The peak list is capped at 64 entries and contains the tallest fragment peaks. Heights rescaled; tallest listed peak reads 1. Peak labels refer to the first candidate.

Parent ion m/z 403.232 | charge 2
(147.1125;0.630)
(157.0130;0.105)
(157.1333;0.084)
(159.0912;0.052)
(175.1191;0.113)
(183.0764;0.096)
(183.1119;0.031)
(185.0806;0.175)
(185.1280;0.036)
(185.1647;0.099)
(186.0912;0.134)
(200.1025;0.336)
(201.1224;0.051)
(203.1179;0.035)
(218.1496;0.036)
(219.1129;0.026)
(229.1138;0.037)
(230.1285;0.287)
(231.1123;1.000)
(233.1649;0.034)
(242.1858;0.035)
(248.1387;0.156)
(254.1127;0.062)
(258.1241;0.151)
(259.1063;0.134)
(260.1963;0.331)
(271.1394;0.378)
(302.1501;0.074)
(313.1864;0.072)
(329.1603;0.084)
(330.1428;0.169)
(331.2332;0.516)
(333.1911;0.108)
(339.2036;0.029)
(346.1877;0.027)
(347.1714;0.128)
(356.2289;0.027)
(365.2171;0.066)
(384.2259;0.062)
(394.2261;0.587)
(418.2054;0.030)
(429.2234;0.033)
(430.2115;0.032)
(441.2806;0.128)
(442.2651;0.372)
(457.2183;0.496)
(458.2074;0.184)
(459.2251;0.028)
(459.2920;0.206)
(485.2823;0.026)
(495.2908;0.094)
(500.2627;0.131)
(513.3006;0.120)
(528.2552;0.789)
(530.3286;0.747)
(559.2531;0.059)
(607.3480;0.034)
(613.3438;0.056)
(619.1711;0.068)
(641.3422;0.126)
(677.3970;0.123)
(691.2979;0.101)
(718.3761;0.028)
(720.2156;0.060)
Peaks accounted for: 147.1125 (y1 +K), 260.1963 (y2 +L), 331.2332 (y3 +A), 459.2920 (y4 +Q), 530.3286 (y5 +A), 677.3970 (y6 +F), 339.2036 (y6^2+), 347.1714 (b3 +QFA), 242.1858 (y2-H2O), 441.2806 (y4-H2O), 442.2651 (y4-NH3), 513.3006 (y5-NH3), 258.1241 (b2-H2O), 259.1063 (b2-NH3), 329.1603 (b3-H2O), 330.1428 (b3-NH3), 457.2183 (b4-H2O), 458.2074 (b4-NH3), 528.2552 (b5-H2O), 641.3422 (b6-H2O), 248.1387 (a2), 394.2261 (precursor-H2O^2+), 157.1333 (int AL-CO), 185.1280 (int AL), 200.1025 (int AQ), 219.1129 (int FA), 271.1394 (int AQA), 313.1864 (int QAL), 384.2259 (int AQAL), 418.2054 (int FAQA)
Interpretation: QFAQALK
Confidence: secure
Alternative assignments: none
Modified residues: none
Formula: C37H60N10O10
Explained intensity: 68%
Cleavages seen: 6 of 6
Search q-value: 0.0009
Protein match: 6-phosphofructo-2-kinase/fructose-2,6-bisphosphatase 2 (Pfkfb2, Q9JJH5)
Neutral mass: 804.449 Da
Residues the ladder does not order: none

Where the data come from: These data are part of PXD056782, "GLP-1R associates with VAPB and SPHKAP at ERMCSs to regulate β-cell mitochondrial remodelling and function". Taxon: Rattus norvegicus. Conditions of this sample: material: beta cell line (insulinoma cells); extract: anti-FLAG co-immunoprecipitate, on-bead tryptic digest. Protein cleavage by trypsin. For these measurements the instrument was Q Exactive and fragmentation was done by HCD.